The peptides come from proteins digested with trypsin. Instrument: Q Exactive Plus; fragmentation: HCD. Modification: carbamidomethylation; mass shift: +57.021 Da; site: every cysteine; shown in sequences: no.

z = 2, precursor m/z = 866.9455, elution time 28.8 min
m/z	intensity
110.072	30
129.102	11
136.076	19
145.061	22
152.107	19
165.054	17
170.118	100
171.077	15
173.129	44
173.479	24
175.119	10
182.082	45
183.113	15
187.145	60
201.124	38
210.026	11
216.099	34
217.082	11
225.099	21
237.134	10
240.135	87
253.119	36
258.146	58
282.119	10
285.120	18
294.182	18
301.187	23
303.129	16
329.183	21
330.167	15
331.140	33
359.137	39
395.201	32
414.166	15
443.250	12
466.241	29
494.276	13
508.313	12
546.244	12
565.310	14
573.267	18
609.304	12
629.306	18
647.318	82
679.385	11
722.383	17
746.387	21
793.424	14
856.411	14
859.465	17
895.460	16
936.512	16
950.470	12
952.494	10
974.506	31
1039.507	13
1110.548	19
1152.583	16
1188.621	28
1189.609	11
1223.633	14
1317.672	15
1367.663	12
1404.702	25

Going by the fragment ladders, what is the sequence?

Precursor m/z 866.9455 at 2+ works out to 1731.876 Da neutral mass.

y ladder as read from the C-terminus, with water plus a proton (19.018) as the base:
y1 182.082: +163.064 = Y
y2 253.119: +71.037 = A
y? 647.318: +394.199 = a gap (residues unknown)
y? 746.387: +99.069 = V
y? 859.465: +113.078 = L/I
y? 974.506: +115.041 = D
y? 1188.621: +214.115 = a gap (could be D + V, or L/I + T, in either order)
y? 1317.672: +129.051 = E
y? 1404.702: +87.030 = S
How far from the last y ion to MH+? 328.18 = a gap (residues unknown)

b ladder (N-terminus first), start = proton (1.007):
b2 201.124: +200.117 = a gap (could be L/I + S, or T + V, in either order)
b3 258.146: +57.022 = G
b4 329.183: +71.037 = A
b? 1223.633: +894.450 = a gap (residues unknown)

Given the precursor mass, the b ion at 1223.633 and the y ion at 647.318 break bonds that are 137.06 apart: H
Given the precursor mass, the b ion at 1223.633 and the y ion at 253.119 break bonds that are 257.14 apart: a gap (could be E + K, or R + T, in either order)

These steps get as far as <200.117>GASE<214.115>DLVH<257.14>AY, leaving the gaps open. Read L as L or I.

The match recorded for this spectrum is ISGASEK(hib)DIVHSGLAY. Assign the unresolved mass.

Gap 200.117 -> IS (200.116)
Gap 214.115 -> K(hib) (214.132)
Gap 257.14 -> SGL (257.138)
Total: 1731.868 Da calculated, 1731.876 Da from the precursor.

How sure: 0.90
Peak identities: 240.14 b3-H2O, 647.32 y6, 258.15 b3, 182.08 y1, 173.13 a2, 201.12 b2, 253.12 y2, 216.10 SGA internal, 974.51 y9, 110.07 immonium H, 1188.62 y10, 1404.70 y12, 301.19 a4, 145.06 SG internal, 225.10 HS internal, 746.39 y7, 329.18 b4, 136.08 immonium Y, 629.31 y6-H2O, 859.47 y8, 303.13 SGAS internal, 183.11 b2-H2O, 330.17 K(hib)D internal, 1317.67 y11, 856.41 b8-H2O, 1223.63 b11, 443.25 K(hib)DI internal, 546.24 SEK(hib)D internal, 217.08 SE internal, 237.13 VH internal, 282.12 HSG internal